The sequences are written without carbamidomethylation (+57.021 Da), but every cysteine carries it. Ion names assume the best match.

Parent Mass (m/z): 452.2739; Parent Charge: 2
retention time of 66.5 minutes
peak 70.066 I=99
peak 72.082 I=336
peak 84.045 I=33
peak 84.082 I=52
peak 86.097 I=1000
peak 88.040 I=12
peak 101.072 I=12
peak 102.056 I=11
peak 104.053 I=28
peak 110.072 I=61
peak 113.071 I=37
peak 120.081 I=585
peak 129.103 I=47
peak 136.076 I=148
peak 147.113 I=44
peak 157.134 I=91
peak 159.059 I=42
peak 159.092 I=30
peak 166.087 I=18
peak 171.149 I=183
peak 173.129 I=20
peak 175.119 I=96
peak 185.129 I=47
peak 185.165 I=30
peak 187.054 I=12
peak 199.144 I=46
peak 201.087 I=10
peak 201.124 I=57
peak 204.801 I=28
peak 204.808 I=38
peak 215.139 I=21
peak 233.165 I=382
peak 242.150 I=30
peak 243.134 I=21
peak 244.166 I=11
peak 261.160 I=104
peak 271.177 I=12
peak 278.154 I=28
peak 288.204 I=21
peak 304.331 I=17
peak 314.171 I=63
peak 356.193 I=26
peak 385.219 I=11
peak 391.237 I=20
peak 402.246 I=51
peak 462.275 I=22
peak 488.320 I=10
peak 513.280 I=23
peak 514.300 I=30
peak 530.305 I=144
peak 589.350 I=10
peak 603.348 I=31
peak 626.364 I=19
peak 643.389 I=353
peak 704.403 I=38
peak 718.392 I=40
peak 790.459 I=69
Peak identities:
| m/z | ion |
|---|---|
| 175.119 | y1 |
| 288.204 | y2 |
| 402.246 | y3 |
| 530.305 | y4 |
| 643.389 | y5 |
| 790.459 | y6 |
| 261.160 | b2 |
| 271.177 | y2-NH3 |
| 385.219 | y3-NH3 |
| 513.280 | y4-NH3 |
| 626.364 | y5-NH3 |
| 233.165 | a2 |
| 242.150 | internal-LQ |
| 356.193 | internal-LQN |
| 84.045 | imm Q-NH3 |
| 86.097 | imm L/I |
| 101.072 | imm Q |
| 120.081 | imm F |
Matches:
  LFLQNLR, probability 50%
  IFLQNLR, probability 50%
Neutral mass: 902.533 Da

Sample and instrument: Digest: trypsin. The instrument used was Q Exactive.